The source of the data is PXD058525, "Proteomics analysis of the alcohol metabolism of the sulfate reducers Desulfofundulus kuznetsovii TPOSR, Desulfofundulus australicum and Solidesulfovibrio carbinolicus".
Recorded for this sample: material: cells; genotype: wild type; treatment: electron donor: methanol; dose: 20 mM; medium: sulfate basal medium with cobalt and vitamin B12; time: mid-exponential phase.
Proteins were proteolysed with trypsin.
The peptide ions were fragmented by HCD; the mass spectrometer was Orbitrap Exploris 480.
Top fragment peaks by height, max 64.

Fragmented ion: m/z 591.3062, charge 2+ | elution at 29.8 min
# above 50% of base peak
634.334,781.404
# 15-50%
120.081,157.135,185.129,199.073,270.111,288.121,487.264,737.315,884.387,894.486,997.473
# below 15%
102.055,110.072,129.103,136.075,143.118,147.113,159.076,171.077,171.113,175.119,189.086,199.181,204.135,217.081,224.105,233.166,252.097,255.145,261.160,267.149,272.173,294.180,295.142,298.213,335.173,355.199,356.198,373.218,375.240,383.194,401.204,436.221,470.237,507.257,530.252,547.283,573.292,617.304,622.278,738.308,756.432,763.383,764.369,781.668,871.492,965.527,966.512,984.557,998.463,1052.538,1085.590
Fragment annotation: y1 175.12; y2 272.17; y3 373.22; y4 487.26; y5 634.33; y6 781.40; y7 894.49; y8 965.53; y9 1052.54; b2 217.08; b3 288.12; b4 401.20; y2-NH3 255.15; y3-NH3 356.20; y4-NH3 470.24; y5-NH3 617.30; y6-H2O 763.38; y6-NH3 764.37; b2-H2O 199.07; b3-H2O 270.11; b4-H2O 383.19; a1 102.06; a2 189.09; int. AL-CO 157.14; int. SA 159.08; int. AL 185.13; int. LF-CO 233.17; int. LF 261.16; int. FF-CO 267.15; int. FF 295.14; immonium F 120.08
Peptide matches:
1. ESALFFNTPR, near certain, 99%
Formula: C54H80N14O16 | Theoretical neutral mass: 1180.5877 Da | Explained intensity: 68% | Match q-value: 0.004 | Protein: Molybdopterin-guanine dinucleotide biosynthesis protein MobB (C3Y92_14780, A0A4P6HQI0) | Location: 67-76 | Neutral mass: 1180.598 Da